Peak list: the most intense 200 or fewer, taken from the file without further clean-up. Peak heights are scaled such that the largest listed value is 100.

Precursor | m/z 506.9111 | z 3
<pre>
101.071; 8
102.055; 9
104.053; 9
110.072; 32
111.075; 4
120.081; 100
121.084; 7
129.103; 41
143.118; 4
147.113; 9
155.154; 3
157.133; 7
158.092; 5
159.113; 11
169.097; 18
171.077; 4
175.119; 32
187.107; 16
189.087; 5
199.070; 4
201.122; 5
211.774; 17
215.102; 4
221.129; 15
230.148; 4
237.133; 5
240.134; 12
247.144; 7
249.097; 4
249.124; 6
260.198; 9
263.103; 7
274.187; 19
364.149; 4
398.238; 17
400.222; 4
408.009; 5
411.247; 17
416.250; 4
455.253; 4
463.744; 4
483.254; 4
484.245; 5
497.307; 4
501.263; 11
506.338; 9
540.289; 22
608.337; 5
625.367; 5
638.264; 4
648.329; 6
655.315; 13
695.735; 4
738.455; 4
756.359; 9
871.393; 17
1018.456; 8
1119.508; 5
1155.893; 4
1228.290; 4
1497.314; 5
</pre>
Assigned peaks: y1 +R 175.119, y2 +V 274.187, y3 +H 411.247, y4 +E 540.289, y5 +D 655.315, y6 +T 756.359, y7 +D 871.393, y8 +F 1018.456, y9 +T 1119.508, b4 400.222, b5 +T 501.263, b6 +F 648.329, y1-NH3 158.092, b2-NH3 169.097, b5-H2O 483.254, b5-NH3 484.245, internal-DV-CO 187.107, internal-VT 201.122, internal-DV 215.102, internal-TF-CO 221.129, internal-HV 237.133, internal-TF 249.124, internal-FD 263.103, internal-TFD 364.149, immonium E 102.055, immonium H 110.072, immonium F 120.081, immonium H+i 111.075, immonium F+i 121.084
Candidate: KGDVTFDTDEHVR (prob. 99%)
Modifications: none
Formula: C64H99N19O24
Intensity explained: 63%
Cleavages seen: 9 of 12
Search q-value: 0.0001
Protein match: Beta-ketothiolase BktB (bktB, Q0KBP1)
Location: 209-221
Precursor neutral mass: 1517.711 Da
Order not fixed by the main ion series: K1-V4

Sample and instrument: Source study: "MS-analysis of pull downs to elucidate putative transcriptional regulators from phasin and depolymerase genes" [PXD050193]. The sample comes from Cupriavidus necator H16. The enzyme used for digestion was trypsin. Acquisition instrument: Q Exactive HF. These are deconvoluted peaks, so an ion of higher charge, the precursor included, can appear at its 1+ m/z.